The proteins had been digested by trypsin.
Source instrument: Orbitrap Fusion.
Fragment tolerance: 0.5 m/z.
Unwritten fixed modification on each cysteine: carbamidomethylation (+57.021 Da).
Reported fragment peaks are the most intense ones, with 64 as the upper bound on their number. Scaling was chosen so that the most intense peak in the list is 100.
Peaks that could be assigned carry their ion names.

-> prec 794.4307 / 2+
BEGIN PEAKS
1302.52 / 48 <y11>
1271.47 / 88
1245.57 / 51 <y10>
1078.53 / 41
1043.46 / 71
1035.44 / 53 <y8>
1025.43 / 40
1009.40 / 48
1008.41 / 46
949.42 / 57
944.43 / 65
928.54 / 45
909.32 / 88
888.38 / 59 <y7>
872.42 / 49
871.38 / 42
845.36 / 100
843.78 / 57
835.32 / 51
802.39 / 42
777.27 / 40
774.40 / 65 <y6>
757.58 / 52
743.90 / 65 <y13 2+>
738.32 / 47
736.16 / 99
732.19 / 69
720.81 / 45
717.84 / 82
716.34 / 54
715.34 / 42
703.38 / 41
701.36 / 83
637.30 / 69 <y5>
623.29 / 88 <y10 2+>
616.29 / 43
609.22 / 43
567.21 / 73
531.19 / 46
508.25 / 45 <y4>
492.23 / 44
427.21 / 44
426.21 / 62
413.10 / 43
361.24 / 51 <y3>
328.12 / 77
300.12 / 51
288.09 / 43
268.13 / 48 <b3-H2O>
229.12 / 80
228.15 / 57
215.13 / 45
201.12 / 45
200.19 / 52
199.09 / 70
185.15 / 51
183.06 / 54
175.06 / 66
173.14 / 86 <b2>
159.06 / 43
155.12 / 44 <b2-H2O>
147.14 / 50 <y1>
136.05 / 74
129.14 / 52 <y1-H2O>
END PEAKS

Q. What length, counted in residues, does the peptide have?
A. Its length is 14 residues.

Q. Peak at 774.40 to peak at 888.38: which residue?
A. The residue matching the gap of 113.98 is asparagine (N), residue mass 114.04.

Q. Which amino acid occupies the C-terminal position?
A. K = lysine.

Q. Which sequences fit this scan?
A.
- TALGPLFNHEFTLK (99%)

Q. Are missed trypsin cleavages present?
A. No site was missed.

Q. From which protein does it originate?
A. Uncharacterized protein (Tery_1093, Q116W5), residues 51 to 64.